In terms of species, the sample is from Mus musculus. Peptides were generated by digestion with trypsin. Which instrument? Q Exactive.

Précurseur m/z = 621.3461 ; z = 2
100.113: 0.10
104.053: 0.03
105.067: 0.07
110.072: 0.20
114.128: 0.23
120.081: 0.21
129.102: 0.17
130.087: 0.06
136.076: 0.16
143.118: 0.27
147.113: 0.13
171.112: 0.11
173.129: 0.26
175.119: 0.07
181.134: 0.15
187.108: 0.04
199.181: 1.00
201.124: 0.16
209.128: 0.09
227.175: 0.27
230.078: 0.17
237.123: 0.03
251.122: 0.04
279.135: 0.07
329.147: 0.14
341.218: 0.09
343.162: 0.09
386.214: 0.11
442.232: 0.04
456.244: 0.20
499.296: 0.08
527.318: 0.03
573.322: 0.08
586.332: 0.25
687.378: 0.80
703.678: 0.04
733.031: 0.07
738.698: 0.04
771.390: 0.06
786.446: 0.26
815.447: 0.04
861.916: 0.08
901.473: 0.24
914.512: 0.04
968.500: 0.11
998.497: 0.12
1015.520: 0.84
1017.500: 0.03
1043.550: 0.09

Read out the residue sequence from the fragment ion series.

Precursor: m/z 621.3461; charge: 2+; neutral mass: 1240.678 Da.

Here is the y series, read from the C-terminus and starting from water plus a proton (19.018):
y? 386.214: +367.196 = a gap, left open
y? 499.296: +113.082 = L/I
y? 586.332: +87.036 = S
y? 687.378: +101.046 = T
y? 786.446: +99.068 = V
y? 901.473: +115.027 = D
y? 1015.520: +114.047 = N
Subtracting the last y ion from MH+: 226.16 = perhaps L/I + L/I

In the b series, reading runs from the N-terminus and begins at a proton (1.007):
b2 227.175: +226.168 = perhaps L/I + L/I
b3 341.218: +114.043 = N
b4 456.244: +115.026 = D

These steps get as far as <226.168>NDVTSL<367.196>, leaving the gaps open. Each L may be isoleucine.

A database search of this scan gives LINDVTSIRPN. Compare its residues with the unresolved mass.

LI accounts for the 226.168 gap (calc. 226.168).
RPN accounts for the 367.196 gap (calc. 367.197).
The peptide's calculated mass is 1240.678 Da.

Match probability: 99%
Assigned peaks: 173.129 [int VT-CO]; 199.181 [a2]; 201.124 [int VT]; 227.175 [b2]; 230.078 [int ND]; 329.147 [int NDV]; 341.218 [b3]; 343.162 [int IND]; 386.214 [y3]; 442.232 [y8-H2O(2+)]; 456.244 [b4]; 499.296 [y4]; 586.332 [y5]; 687.378 [y6]; 786.446 [y7]; 901.473 [y8]; 998.497 [y9-NH3]; 1015.520 [y9]